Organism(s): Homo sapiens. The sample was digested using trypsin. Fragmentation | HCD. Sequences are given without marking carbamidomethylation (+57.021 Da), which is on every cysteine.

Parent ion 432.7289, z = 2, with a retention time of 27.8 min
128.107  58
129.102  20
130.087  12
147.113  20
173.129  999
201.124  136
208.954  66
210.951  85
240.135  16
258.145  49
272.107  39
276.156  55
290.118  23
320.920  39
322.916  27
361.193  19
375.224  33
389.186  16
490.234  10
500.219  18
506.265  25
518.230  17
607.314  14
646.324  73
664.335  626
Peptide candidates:
1. SIGTMVEK (99%)
Mods: none | Elemental formula: C36H65N9O13S | Mass error: +1.1 ppm | Matched intensity: 87% | From protein: Mitochondrial intermediate peptidase (MIPEP, Q99797) | Residues: 144-151 | Observed mass: 863.443 Da | Residues whose order the peaks leave open: S1-I2
Peak labels: 173.129 (a2); 664.335 (y6); 201.124 (b2); 646.324 (y6-H2O); 276.156 (y2); 258.145 (b3); 272.107 (GTM-H2O internal); 375.224 (y3); 506.265 (y4); 290.118 (GTM internal); 147.113 (y1); 129.102 (y1-H2O); 240.135 (b3-H2O); 389.186 (GTMV internal); 607.314 (y5); 130.087 (y1-NH3); 490.234 (b5)